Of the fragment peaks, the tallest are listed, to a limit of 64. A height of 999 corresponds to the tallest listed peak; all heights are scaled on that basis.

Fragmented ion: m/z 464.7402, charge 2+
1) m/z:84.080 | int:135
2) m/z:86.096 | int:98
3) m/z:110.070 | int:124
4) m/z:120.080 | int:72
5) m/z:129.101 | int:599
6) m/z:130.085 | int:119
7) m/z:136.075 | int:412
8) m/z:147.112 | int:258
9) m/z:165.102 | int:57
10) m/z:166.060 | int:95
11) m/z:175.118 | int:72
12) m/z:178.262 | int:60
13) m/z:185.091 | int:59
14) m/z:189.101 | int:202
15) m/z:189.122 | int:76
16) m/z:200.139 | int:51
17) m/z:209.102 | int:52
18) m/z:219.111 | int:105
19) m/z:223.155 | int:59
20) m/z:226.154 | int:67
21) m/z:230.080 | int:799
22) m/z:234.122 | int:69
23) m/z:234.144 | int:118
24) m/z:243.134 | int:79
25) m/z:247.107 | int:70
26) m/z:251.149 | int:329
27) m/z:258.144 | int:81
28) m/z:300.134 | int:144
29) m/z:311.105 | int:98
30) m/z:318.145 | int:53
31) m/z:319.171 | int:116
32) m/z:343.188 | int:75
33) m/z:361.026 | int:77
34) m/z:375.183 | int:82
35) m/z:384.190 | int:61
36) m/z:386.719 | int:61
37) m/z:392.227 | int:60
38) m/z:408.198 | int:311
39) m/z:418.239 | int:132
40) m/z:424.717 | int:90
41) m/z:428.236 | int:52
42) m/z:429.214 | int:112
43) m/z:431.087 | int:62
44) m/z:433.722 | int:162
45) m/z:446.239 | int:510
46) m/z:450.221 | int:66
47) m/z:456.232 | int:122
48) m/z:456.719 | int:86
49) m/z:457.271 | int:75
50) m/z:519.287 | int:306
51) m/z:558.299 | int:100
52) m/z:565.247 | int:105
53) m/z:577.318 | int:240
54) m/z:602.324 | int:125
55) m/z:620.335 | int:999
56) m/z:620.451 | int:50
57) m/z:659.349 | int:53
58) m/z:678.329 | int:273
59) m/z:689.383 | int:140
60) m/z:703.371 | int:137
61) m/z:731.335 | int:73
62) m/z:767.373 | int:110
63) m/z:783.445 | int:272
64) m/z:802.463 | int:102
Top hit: LHIDSSEK, probability 0.50; else LHLDSSEK, probability 0.50
The sequence fits with Ile and with Leu.
Peaks accounted for (best match):
y1 +K: 147.112
y4 +SSE: 450.221
y5 +D: 565.247
y6 +I: 678.329
y7(2+) +H: 408.198
b2 +LH: 251.149
y1-18: 129.101
y1-17: 130.085
y2-18: 258.144
a2: 223.155
parent-17(2+): 456.232
immonium K-17: 84.080
immonium L/I: 86.096
immonium H: 110.070

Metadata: Recorded for this sample: organism: Saccharomyces cerevisiae. Protein cleavage by trypsin. Fragmentation was done with HCD.